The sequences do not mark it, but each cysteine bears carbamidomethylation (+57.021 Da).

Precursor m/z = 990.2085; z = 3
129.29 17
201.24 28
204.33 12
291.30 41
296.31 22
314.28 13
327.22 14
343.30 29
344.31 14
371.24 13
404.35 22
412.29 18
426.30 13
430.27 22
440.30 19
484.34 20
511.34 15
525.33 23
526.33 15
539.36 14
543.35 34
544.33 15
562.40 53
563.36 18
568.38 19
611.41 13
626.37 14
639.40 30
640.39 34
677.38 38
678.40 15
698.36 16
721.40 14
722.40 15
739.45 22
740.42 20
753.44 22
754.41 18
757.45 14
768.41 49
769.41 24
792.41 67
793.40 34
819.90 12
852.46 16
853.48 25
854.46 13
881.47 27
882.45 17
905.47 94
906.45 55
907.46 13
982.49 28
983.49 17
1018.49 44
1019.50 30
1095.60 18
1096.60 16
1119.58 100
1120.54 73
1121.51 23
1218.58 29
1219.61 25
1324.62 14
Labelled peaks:
1119.58: y11
905.47: y9
1120.54: y11+i
792.41: y8
906.45: y9+i
562.40: y6
1018.49: y10
291.30: y3
677.38: y7
543.35: b5
793.40: y8+i
1019.50: y10+i
639.40: b6-17
1218.58: y12
201.24: b2
853.48: b8-17
1219.61: y12+i
525.33: b5-18
739.45: b7-18
404.35: y4
296.31: b3-18
1095.60: b10
563.36: y6+i
852.46: b8-18
678.40: y7+i
1324.62: b12
757.45: b7
314.28: b3
854.46: b8-17+i
819.90: b15^2
Possible sequences:
* ISINDITLKPDNLAELVTIIDDGTISGK - almost certain, 99%
PTMs: none; Formula: C130H222N32O46; Precursor error: +0.7 ppm; Explained intensity: 61%; Backbone bonds with an ion: 16 of 27; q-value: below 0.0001; Species: Trichodesmium erythraeum; Precursor neutral mass: 2967.604 Da; Order not shown by the fragments: I1-S2, N4-D5, I6-T7, L8-P10, D11-N12, L13-E15, G23-T24, S26-K28

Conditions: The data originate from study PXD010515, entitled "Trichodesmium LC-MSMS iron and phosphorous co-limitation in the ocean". Derived from Trichodesmium erythraeum IMS101. Conditions of this sample: strain: IMS101. The proteins underwent trypsin digestion. Spectra from Orbitrap Fusion. Fragment m/z values are accurate only to about 0.5.